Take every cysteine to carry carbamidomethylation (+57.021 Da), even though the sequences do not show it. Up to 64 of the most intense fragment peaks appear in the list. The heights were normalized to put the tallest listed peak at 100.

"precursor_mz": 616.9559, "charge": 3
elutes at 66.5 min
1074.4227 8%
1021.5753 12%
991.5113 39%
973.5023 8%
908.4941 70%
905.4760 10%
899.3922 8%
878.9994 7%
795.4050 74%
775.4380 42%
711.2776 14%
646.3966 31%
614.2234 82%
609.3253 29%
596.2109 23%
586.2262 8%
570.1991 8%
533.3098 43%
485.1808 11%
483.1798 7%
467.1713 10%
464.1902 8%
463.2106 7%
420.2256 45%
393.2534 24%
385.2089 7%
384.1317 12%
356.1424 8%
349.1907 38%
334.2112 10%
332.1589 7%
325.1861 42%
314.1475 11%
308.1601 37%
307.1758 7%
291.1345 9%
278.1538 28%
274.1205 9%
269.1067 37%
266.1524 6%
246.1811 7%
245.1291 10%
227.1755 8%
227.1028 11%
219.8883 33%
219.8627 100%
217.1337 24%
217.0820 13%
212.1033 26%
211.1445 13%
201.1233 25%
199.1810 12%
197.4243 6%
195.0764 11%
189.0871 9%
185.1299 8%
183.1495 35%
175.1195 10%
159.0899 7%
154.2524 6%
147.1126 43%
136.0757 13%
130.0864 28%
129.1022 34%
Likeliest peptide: MHDTEPFSEELLAAMK
Confidence: almost certain
Molecular formula: C80H125N19O27S2; Mass error: +1.4 ppm; Bond coverage: 13 of 15; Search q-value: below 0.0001; Protein match: G protein alpha o subunit (Galphao, P16378)
Peak annotations: y1+ at 147.1126, y2+ at 278.1538, y3+ at 349.1907, y4+ at 420.2256, y5+ at 533.3098, y6+ at 646.3966, y7+ at 775.4380, y9+ at 991.5113, b2+ at 269.1067, b3+ at 384.1317, b4+ at 485.1808, b5+ at 614.2234, b6+ at 711.2776, b6++ at 356.1424, b9+ at 1074.4227, y1-H2O+ at 129.1022, y1-NH3+ at 130.0864, y9-H2O+ at 973.5023, b4-H2O+ at 467.1713, b5-H2O+ at 596.2109, b8-H2O++ at 464.1902, a5+ at 586.2262, internal-LA at 185.1299, internal-DT-CO at 189.0871, internal-LL-CO at 199.1810, internal-DT at 217.0820, internal-PF-CO at 217.1337, internal-EP at 227.1028, internal-LL at 227.1755, internal-PF at 245.1291, internal-AAM at 274.1205, internal-PFS-H2O at 314.1475, internal-PFS at 332.1589, internal-HDTE at 483.1798
Likely co-fragmented peptide: NPIIWSEFVK (2+, m/z 616.84): b2+ at 212.1033, y2+ at 246.1811, b3+ at 325.1861, y5+ at 609.3253, y6+ at 795.4050, y8+ at 1021.5753

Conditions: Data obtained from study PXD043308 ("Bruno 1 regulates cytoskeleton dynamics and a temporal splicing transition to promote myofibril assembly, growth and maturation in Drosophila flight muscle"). Organism(s): Drosophila melanogaster. Conditions of this sample: material: flight muscle. The proteins had been digested by trypsin. The spectra come from Q Exactive HF, and fragmentation was by HCD.